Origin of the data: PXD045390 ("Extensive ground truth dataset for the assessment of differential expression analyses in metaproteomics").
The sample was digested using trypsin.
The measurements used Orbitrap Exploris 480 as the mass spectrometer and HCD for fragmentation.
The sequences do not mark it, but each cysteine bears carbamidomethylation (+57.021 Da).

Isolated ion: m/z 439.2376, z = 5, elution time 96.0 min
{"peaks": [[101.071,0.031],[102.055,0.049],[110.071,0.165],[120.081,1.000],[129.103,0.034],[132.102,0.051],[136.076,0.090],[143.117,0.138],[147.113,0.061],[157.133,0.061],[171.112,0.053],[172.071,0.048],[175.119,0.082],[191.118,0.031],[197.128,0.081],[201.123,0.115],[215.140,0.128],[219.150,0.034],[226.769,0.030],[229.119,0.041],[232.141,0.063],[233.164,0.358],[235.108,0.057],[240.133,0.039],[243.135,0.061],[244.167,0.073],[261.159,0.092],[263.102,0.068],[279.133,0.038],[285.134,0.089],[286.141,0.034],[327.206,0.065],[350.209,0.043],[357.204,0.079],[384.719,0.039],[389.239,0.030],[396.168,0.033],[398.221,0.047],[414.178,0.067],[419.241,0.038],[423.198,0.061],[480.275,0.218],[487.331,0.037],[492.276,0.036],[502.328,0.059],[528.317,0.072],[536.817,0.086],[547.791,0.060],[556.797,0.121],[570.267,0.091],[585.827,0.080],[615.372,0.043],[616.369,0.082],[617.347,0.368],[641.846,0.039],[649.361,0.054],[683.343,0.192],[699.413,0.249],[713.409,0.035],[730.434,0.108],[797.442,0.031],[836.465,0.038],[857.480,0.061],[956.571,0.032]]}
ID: LFHVADINGLEFHPDALKR
Reliability: very high
PTMs: none
Chemical formula: C101H154N28O27
Intensity explained: 59%
Bond coverage: 10 of 18
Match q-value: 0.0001
Order taken from the database: L1-F2, V4-D6, I7-N8, G9-L10, P14-D15, A16-K18
Peak assignments: imm E = 102.055; imm H = 110.071; imm F = 120.081; int VA-CO = 143.117; int VA = 171.112; int NG = 172.071; y1 = 175.119; int DI-CO = 201.123; int LE-CO = 215.140; int DI = 229.119; a2 = 233.164; int LE = 243.135; y4 2+ = 244.167; b2 = 261.159; int FH = 285.134; int VAD = 286.141; y6 2+ = 350.209; int EFH-H2O = 396.168; b3 = 398.221; int EFH = 414.178; int HVAD = 423.198; y4 = 487.331; y8 2+ = 492.276; y9-H2O 2+ = 547.791; y9 2+ = 556.797; y11 2+ = 641.846; b6 = 683.343; y6 = 699.413; y7 = 836.465